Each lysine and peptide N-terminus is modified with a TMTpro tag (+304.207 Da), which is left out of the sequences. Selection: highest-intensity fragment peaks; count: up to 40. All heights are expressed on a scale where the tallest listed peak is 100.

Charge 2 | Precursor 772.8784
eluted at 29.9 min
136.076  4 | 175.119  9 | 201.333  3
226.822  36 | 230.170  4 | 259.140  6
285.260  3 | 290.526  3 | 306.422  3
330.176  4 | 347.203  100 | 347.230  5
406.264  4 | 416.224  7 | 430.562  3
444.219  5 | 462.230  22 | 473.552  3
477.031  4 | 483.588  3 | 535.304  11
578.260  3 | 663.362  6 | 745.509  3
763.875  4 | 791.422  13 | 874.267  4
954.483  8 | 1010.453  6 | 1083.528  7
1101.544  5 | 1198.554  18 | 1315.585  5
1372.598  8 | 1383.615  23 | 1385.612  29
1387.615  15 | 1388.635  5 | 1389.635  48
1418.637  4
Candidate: TEQQYEN(deam)ATR
Match confidence: 99%
Modifications: deamidation on N7; Intensity explained: 49%; Backbone bonds with an ion: 8 of 9; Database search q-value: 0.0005
Ion assignments:
- Y immonium, 136.076
- y1, 175.119
- y2-NH3, 259.140
- y3-NH3, 330.176
- y3, 347.203
- b1, 406.264
- y4-H2O, 444.219
- y4, 462.230
- b2, 535.304
- b3, 663.362
- prec-H2O++, 763.875
- b4, 791.422
- b5, 954.483
- y8, 1010.453
- b6, 1083.528
- b7, 1198.554

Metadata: Enzymatic digestion was performed using trypsin. Measurements were performed with Orbitrap Fusion Lumos as the instrument.